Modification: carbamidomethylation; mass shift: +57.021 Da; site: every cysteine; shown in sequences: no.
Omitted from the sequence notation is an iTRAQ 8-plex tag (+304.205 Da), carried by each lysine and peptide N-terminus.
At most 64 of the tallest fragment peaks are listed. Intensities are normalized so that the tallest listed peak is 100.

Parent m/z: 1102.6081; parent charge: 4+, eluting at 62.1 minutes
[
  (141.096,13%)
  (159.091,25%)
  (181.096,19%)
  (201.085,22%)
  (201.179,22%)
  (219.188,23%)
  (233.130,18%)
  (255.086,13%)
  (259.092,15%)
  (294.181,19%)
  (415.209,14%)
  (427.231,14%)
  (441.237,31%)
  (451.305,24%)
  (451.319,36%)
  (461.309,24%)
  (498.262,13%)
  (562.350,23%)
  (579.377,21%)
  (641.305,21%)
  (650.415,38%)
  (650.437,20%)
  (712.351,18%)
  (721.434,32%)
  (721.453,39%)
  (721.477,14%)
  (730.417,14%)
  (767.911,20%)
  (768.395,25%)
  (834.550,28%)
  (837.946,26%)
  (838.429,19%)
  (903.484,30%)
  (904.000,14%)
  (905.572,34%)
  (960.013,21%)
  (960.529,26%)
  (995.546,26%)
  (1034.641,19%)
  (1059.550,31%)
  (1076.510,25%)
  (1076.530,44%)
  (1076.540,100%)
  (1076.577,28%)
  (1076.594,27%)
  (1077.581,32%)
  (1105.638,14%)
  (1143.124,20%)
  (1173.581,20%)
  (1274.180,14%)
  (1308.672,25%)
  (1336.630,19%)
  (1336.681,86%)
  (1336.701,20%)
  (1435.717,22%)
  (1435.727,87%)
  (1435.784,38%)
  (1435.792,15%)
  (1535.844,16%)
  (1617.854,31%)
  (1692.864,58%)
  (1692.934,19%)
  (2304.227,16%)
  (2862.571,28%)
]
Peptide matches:
1. RPASNMDPYVVTGLLAETTLLWEPTLEAEALAAQK (prob. 99%)
Mass error: +8.5 ppm
Intensity explained: 54%
Bond coverage: 18 of 34
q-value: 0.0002
Observed mass: 4406.403 Da
Order taken from the database: P2-D7, T12-G13, E17-L21, W22-E27, A28-E29
Assignments:
[
  (141.096,13%) [?]
  (159.091,25%) [imm(W)]
  (181.096,19%) [?]
  (201.085,22%) [int AE]
  (201.179,22%) [?]
  (219.188,23%) [?]
  (233.130,18%) [?]
  (255.086,13%) [?]
  (259.092,15%) [?]
  (294.181,19%) [?]
  (415.209,14%) [?]
  (427.231,14%) [?]
  (441.237,31%) [int EPTL]
  (451.305,24%) [?]
  (451.319,36%) [y1]
  (461.309,24%) [b1]
  (498.262,13%) [?]
  (562.350,23%) [y2-NH3]
  (579.377,21%) [y2]
  (641.305,21%) [?]
  (650.415,38%) [y3]
  (650.437,20%) [?]
  (712.351,18%) [?]
  (721.434,32%) [?]
  (721.453,39%) [y4]
  (721.477,14%) [?]
  (730.417,14%) [?]
  (767.911,20%) [b11++]
  (768.395,25%) [?]
  (834.550,28%) [y5]
  (837.946,26%) [b13-H2O++]
  (838.429,19%) [b13-NH3++]
  (903.484,30%) [b14++]
  (904.000,14%) [?]
  (905.572,34%) [y6]
  (960.013,21%) [b15++]
  (960.529,26%) [?]
  (995.546,26%) [b16++]
  (1034.641,19%) [?]
  (1059.550,31%) [?]
  (1076.510,25%) [?]
  (1076.530,44%) [?]
  (1076.540,100%) [b7]
  (1076.577,28%) [?]
  (1076.594,27%) [?]
  (1077.581,32%) [?]
  (1105.638,14%) [y8]
  (1143.124,20%) [?]
  (1173.581,20%) [b8]
  (1274.180,14%) [b21++]
  (1308.672,25%) [a9]
  (1336.630,19%) [?]
  (1336.681,86%) [b9]
  (1336.701,20%) [?]
  (1435.717,22%) [?]
  (1435.727,87%) [b10]
  (1435.784,38%) [?]
  (1435.792,15%) [?]
  (1535.844,16%) [?]
  (1617.854,31%) [b12-H2O]
  (1692.864,58%) [b13]
  (1692.934,19%) [?]
  (2304.227,16%) [b19-NH3]
  (2862.571,28%) [?]
]

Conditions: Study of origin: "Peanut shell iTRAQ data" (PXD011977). Taxon: Arachis hypogaea. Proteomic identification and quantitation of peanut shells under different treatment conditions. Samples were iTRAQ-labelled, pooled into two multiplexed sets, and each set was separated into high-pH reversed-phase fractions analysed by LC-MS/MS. Sample details: run type: fraction series; material: shell; extract: high-pH reversed-phase peptide fraction; itraq channels: mixed treatment conditions. Protease used: trypsin. Measurements were performed with TripleTOF 5600 as the instrument.